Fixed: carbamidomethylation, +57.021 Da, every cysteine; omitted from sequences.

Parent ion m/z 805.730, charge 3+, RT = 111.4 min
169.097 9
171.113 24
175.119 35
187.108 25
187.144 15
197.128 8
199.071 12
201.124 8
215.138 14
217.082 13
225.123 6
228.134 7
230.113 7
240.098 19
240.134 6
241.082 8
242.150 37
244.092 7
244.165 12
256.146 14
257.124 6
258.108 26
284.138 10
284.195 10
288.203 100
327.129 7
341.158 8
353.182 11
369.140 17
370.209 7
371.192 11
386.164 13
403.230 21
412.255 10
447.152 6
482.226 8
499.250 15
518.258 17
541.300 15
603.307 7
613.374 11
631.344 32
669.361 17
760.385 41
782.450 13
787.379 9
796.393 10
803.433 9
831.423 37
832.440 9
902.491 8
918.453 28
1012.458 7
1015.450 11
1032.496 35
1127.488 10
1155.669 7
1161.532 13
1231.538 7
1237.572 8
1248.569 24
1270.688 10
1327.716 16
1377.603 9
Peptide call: AVIQEQLQQESENSAELDDIR (prob. 0.99)
Modified residues: none; Chemical formula: C99H163N29O41; Monoisotopic mass: 2414.1561 Da; Matched intensity: 65%; Bond coverage: 17 of 20; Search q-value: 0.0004; Protein: Myosin-11 (nmy-1, Q20641); Taxon: Caenorhabditis elegans
Fragment ions: {"171.113": "b_2+", "175.119": "y_1+", "199.071": "int(ES-H2O)", "217.082": "int(ES)", "230.113": "int(QE-CO)", "240.098": "int(QE-H2O)", "242.150": "int(IQ)", "244.092": "int(EN)", "257.124": "int(QQ)", "258.108": "int(QE)", "284.195": "b_3+", "288.203": "y_2+", "353.182": "int(IQE-H2O)", "370.209": "int(QLQ)", "371.192": "int(IQE)", "403.230": "y_3+", "412.255": "b_4+", "499.250": "int(IQEQ)", "518.258": "y_4+", "541.300": "b_5+", "631.344": "y_5+", "669.361": "b_6+", "760.385": "y_6+", "831.423": "y_7+", "918.453": "y_8+", "1032.496": "y_9+", "1161.532": "y_10+", "1231.538": "y_11-NH3+", "1248.569": "y_11+", "1377.603": "y_12+"}

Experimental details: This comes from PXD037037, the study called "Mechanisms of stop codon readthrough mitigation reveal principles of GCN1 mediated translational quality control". Species in the dataset: Caenorhabditis elegans and Homo sapiens. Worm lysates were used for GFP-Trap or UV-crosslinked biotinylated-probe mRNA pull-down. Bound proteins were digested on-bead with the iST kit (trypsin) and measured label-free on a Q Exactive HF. Digestion enzyme: trypsin. The mass spectrometer used was Q Exactive HF, with HCD as the fragmentation method.